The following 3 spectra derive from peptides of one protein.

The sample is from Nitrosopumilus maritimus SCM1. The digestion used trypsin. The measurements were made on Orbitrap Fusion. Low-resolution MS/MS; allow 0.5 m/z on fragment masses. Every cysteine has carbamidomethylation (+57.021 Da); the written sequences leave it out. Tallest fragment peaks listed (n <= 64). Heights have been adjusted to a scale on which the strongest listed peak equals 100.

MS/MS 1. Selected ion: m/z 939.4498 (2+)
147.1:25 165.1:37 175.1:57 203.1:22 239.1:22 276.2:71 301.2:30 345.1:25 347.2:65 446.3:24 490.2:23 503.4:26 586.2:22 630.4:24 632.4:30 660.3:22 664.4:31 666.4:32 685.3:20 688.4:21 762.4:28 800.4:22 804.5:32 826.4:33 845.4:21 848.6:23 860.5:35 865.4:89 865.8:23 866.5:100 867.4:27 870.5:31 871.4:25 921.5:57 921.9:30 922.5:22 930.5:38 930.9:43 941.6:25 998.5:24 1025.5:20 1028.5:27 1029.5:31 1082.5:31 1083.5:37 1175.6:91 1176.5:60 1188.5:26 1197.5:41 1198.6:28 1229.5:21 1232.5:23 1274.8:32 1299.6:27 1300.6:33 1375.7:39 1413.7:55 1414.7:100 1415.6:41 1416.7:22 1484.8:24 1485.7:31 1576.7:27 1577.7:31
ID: SAGTDATVFSHGDEGVTVK
Confidence: 0.99
What each peak is: 147.1 (y1+), 347.2 (y3+), 446.3 (y4+), 503.4 (y5+ or b6+), 586.2 (b7-H2O+), 632.4 (y6+), 685.3 (b8-H2O+), 688.4 (y13++ or b14++), 804.5 (y8+), 860.5 (y17++), 866.5 (b18++), 930.9 (precursor-H2O++), 941.6 (y9+), 1028.5 (y10+), 1175.6 (y11+), 1176.5 (y11+ isotope), 1274.8 (y12+), 1375.7 (y13+), 1414.7 (b15-H2O+), 1415.6 (b15-H2O+ isotope)

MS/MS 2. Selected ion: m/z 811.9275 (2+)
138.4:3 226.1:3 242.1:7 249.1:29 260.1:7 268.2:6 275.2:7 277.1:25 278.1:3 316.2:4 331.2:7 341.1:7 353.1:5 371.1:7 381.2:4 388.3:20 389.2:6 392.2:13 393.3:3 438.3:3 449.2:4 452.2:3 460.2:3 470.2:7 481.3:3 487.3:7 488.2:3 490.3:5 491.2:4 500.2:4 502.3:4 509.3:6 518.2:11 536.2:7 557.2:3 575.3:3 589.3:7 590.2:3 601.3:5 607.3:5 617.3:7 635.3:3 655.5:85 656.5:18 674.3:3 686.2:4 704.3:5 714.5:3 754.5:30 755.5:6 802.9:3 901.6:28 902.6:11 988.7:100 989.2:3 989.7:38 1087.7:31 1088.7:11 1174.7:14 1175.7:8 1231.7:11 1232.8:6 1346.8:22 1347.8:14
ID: FEDGSVSFVPAVLGAK
Confidence: 0.99
What each peak is: 249.1 (a2+), 275.2 (y3+), 277.1 (b2+), 388.3 (y4+), 389.2 (y4+ isotope), 392.2 (b3+), 393.3 (b3+ isotope), 449.2 (b4+), 470.2 (y5-NH3+), 487.3 (y5+), 518.2 (b5-H2O+), 536.2 (b5+), 607.3 (a6+), 617.3 (b6-H2O+), 635.3 (b6+), 655.5 (y7+), 656.5 (y7+ isotope), 704.3 (b7-H2O+), 754.5 (y8+), 755.5 (y8+ isotope), 802.9 (precursor-H2O++), 901.6 (y9+), 902.6 (y9+ isotope), 988.7 (y10+), 1087.7 (y11+), 1088.7 (y11+ isotope), 1174.7 (y12+), 1175.7 (y12+ isotope), 1231.7 (y13+), 1232.8 (y13+ isotope), 1346.8 (y14+), 1347.8 (y14+ isotope)

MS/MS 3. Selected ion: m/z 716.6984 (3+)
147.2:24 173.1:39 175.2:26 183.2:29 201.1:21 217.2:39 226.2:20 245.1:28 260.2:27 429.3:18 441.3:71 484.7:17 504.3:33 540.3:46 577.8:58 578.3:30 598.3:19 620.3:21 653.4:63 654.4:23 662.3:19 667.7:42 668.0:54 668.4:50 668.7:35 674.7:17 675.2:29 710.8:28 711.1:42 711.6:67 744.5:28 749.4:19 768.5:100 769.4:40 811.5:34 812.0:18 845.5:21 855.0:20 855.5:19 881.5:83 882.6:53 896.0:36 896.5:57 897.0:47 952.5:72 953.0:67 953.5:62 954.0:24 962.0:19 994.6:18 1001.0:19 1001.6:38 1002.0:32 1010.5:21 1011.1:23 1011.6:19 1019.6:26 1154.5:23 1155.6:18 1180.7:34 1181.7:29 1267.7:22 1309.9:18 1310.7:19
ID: FPLSEQHEGEIIDLVHER
Confidence: 0.99
What each peak is: 175.2 (y1+), 217.2 (a2+), 245.1 (b2+), 441.3 (y3+), 484.7 (b8++), 504.3 (b9-H2O++), 540.3 (y4+), 577.8 (b10++), 653.4 (y5+), 654.4 (y5+ isotope), 668.0 (y17+++), 711.1 (precursor-H2O+++), 768.5 (y6+), 769.4 (y6+ isotope), 845.5 (b15-H2O++), 881.5 (y7+), 882.6 (y7+ isotope), 896.0 (y15++), 952.5 (y16++), 994.6 (y8+), 1001.0 (y17++), 1154.5 (b10+), 1155.6 (b10+ isotope), 1180.7 (y10+), 1181.7 (y10+ isotope), 1267.7 (b11+)

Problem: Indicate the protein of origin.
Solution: Large ribosomal subunit protein uL2 (rpl2, A9A141).

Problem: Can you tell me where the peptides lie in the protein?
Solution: FPLSEQHEGEIIDLVHER (34-51), FEDGSVSFVPAVLGAK (62-77), SAGTDATVFSHGDEGVTVK (123-141).

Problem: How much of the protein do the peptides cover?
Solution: That is 53 of 244 residues, so 22%.